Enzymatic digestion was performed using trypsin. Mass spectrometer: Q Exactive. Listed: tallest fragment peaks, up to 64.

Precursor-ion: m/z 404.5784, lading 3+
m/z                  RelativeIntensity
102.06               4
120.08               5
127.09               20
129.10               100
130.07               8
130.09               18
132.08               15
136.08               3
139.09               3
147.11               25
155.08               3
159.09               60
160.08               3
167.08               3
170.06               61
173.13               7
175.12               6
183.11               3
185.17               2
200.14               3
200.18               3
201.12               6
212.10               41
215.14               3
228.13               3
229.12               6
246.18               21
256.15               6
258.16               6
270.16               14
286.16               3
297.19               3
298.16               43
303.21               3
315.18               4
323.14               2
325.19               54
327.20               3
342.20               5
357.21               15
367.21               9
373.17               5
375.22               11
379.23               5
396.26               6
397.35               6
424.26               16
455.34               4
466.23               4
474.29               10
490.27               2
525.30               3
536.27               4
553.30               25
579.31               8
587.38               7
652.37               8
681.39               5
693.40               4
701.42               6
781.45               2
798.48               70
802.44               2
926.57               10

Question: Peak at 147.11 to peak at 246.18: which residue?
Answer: The step is 99.07; valine (V) has residue mass 99.07 and matches it.

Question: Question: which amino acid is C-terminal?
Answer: The residue is lysine (K).

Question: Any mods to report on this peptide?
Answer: Nope.

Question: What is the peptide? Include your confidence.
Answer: {"VWKPNLVEVK": "confident, 99%"}

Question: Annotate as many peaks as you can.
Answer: 102.06 -> immonium E, 129.10 -> y1-H2O+, 130.09 -> y1-NH3+, 147.11 -> y1+, 159.09 -> immonium W, 246.18 -> y2+, 258.16 -> a2+, 286.16 -> b2+, 325.19 -> internal-PNL, 327.20 -> internal-NLV, 342.20 -> internal-LVE, 357.21 -> y3-H2O+, 375.22 -> y3+, 424.26 -> internal-PNLV, 474.29 -> y4+, 553.30 -> internal-PNLVE, 587.38 -> y5+, 652.37 -> internal-PNLVEV, 701.42 -> y6+, 781.45 -> y7-NH3+, 798.48 -> y7+, 926.57 -> y8+